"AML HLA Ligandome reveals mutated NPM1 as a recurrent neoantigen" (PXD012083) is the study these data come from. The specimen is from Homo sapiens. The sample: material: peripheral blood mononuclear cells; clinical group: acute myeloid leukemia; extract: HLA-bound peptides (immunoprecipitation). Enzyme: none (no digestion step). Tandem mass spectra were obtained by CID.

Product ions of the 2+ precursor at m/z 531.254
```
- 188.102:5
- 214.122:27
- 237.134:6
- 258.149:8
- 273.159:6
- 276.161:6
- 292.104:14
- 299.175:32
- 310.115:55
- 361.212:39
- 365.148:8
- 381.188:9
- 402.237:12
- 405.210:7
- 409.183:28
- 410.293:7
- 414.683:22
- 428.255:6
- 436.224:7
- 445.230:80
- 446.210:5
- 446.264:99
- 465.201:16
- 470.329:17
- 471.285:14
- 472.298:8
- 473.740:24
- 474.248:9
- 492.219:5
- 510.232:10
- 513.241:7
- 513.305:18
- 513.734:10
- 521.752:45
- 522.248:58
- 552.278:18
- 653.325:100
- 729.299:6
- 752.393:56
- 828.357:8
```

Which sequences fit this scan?
DGHVTFTER (99%)

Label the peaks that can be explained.
237.134  internal-HV
292.104  b3-H2O
310.115  b3
381.188  a4
405.210  y3
409.183  b4
436.224  y7-H2O²⁺
445.230  y7²⁺
473.740  y8²⁺
492.219  b5-H2O
510.232  b5
522.248  p-H2O²⁺
552.278  y4
653.325  y5
752.393  y6

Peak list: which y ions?
y3, y4, y5, y6, y7 and y8.

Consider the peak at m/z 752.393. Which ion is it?
Ion y6 is the peak at m/z 752.393: the last 6 residues (VTFTER), charge 1+.